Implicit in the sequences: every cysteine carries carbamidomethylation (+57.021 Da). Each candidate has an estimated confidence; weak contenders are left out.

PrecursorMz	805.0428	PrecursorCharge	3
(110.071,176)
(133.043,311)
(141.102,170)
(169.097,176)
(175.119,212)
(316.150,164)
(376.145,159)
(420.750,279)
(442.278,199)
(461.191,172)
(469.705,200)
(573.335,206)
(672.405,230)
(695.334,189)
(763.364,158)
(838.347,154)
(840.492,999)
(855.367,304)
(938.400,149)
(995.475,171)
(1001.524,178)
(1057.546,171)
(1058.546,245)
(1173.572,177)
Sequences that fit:
- CPDTPANVTVDADGCPAVAEVVR (confidence 0.90)
Elemental formula: C99H161N29O37S2; Theoretical neutral mass: 2412.1050 Da; Error: +0.7 ppm; Explained intensity: 64%; Bond coverage: 6 of 22
Annotated peaks: y1 at 175.12; y5 at 573.34; y6 at 672.41; y8 at 840.49; y8^2 at 420.75; y10 at 1057.55; b8 at 855.37; b8-NH3 at 838.35; b9-H2O at 938.40; a1 at 133.04; int. PA-CO at 141.10; int. PA at 169.10; int. TVD at 316.15

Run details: Sample conditions: material: biological traces on historical clothing; extract: SDS-PAGE single band, trypsin digest. The digesting enzyme was trypsin. Instrument = Orbitrap Astral.